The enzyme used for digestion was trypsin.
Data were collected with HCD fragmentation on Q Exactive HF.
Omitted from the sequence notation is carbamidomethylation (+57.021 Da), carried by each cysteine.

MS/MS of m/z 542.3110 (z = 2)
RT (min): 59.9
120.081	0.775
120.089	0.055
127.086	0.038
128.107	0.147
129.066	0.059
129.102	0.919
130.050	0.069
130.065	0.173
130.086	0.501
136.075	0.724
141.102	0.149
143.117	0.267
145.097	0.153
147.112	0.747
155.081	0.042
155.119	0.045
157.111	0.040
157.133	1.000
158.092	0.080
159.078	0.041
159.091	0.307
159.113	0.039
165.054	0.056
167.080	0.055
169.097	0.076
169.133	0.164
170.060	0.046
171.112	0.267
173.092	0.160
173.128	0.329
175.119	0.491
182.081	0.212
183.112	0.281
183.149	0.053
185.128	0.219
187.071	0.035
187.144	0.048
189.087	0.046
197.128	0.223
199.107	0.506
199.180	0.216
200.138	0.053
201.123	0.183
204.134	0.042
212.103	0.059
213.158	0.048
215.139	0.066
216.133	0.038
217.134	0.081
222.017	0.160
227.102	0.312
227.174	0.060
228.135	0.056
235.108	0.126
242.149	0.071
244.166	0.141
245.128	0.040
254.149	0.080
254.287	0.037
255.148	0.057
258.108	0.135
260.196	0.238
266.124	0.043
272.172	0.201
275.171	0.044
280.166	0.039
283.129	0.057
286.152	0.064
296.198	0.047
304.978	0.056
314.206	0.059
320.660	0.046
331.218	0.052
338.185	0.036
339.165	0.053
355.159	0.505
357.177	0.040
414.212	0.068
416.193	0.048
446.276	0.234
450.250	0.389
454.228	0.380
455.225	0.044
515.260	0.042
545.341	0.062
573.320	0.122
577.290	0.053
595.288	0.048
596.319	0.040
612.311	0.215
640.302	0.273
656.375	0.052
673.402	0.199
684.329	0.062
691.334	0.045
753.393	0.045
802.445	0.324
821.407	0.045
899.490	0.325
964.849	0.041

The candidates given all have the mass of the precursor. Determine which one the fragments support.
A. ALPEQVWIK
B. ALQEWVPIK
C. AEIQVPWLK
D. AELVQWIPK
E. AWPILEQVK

A, which is ALPEQVWIK. In terms of matched b and y ions, the counts are 9 for A, 5 for B, 4 for C, 3 for D and 1 for E.

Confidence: almost certain
Ions assigned:
129.102: y1-18
130.086: y1-17
147.112: y1
157.133: a2
159.091: imm W
185.128: b2
260.196: y2
339.165: int(EQV-18)
355.159: int(PEQ)
357.177: int(EQV)
414.212: int(QVW)
446.276: y3
450.250: y7(2+)
454.228: int(PEQV)
545.341: y4
656.375: y5-17
673.402: y5
753.393: int(PEQVWI)
802.445: y6
899.490: y7